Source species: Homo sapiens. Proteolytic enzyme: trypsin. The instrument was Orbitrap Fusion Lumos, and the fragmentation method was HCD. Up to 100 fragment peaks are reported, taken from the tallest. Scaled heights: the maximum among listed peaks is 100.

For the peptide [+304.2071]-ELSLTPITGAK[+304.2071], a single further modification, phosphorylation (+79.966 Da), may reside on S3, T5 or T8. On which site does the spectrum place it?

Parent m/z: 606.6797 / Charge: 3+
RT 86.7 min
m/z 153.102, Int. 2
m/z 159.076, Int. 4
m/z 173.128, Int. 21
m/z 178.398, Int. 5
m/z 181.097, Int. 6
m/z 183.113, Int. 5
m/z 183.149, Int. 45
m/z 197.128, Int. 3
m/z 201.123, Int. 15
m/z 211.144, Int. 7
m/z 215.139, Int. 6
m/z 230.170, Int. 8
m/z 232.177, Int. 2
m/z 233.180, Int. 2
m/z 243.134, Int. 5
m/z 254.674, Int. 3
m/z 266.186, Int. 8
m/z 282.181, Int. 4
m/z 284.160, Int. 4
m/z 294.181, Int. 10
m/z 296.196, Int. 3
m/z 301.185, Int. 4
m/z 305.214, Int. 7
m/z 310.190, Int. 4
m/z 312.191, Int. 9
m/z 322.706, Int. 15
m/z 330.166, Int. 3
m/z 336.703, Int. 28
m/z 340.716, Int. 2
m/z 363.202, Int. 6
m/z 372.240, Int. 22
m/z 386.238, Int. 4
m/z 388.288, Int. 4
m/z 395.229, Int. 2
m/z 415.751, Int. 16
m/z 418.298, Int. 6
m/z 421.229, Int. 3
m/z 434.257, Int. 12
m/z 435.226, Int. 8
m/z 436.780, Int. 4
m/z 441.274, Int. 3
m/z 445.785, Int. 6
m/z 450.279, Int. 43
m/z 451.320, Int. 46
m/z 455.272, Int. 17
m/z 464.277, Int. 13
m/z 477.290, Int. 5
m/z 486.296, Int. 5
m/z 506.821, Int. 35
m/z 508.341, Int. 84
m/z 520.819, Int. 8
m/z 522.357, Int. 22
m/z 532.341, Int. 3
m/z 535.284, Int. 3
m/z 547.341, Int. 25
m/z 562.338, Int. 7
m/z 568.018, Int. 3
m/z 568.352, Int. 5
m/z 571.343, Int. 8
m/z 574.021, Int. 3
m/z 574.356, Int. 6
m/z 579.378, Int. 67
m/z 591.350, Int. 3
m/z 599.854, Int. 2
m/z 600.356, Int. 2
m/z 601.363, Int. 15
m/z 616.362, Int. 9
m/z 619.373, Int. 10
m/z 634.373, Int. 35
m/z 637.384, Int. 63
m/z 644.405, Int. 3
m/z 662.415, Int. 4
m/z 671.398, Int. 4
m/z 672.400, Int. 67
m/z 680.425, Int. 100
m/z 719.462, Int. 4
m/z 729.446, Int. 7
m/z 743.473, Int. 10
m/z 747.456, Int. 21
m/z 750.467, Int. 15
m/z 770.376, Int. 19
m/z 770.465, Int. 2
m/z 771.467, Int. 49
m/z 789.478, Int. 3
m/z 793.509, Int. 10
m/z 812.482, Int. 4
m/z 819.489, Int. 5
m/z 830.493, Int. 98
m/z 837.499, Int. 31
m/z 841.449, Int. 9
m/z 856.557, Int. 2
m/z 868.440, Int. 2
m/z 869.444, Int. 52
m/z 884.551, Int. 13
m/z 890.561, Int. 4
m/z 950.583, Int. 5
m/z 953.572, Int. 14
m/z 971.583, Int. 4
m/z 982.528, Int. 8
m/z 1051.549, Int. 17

Localization to T5 is in line with b3+ at 634.373 and b4+ at 747.456; localization to S3 is not. The ions y6++ at 445.785, y4+ at 680.425 and y5+ at 793.509 fit T5 and not T8. T5 is the site: [+304.2071]-ELSLT[+79.9663]PITGAK[+304.2071].

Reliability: near certain
Fragment assignments: 451.32: y1+, 522.36: y2+, 579.38: y3+, 680.43: y4+, 340.72: y4++, 793.51: y5+, 890.56: y6+, 445.79: y6++, 434.26: b1+, 547.34: b2+, 634.37: b3+, 747.46: b4+, 662.42: y4-H2O+, 436.78: y6-H2O++, 616.36: b3-H2O+, 729.45: b4-H2O+, 830.49: b5-H3PO4+, 719.46: a4+, 574.02: p-H3PO4+++, 294.18: PIT-H2O internal, 312.19: PIT internal, 305.21: whole tag, 574.36: p-H3PO4+++ M+1